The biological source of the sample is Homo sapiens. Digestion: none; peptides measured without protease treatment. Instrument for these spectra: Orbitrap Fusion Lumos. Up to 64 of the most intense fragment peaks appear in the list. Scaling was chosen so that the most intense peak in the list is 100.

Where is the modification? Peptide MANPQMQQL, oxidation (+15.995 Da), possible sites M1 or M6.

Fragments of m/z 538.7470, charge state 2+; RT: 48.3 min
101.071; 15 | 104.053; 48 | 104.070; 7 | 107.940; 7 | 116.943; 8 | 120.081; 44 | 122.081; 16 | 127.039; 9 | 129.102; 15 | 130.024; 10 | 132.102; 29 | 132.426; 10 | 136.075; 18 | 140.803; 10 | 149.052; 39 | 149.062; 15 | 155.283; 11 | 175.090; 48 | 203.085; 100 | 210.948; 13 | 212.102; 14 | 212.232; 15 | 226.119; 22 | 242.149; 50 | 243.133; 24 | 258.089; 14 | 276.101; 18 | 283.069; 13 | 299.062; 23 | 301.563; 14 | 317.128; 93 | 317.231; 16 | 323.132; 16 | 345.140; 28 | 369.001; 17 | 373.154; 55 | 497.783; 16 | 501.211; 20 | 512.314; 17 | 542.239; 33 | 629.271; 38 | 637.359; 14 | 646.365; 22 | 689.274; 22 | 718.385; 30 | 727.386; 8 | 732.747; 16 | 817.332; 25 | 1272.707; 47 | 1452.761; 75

Site = M6; peptide = MANPQM(ox)QQL. The observation of b2+ at 203.085, b3+ at 317.128 and b5+ at 542.239 is consistent with M6 and inconsistent with M1.

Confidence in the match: 0.99
Annotation:
mz,ion
101.071,imm Q
104.053,imm M
132.102,y1+
175.090,a2+
203.085,b2+
242.149,y2-H2O+
243.133,y2-NH3+
317.128,b3+
373.154,internal-PQM(ox)
501.211,internal-PQM(ox)Q
542.239,b5+
629.271,internal-PQM(ox)QQ
689.274,b6+
817.332,b7+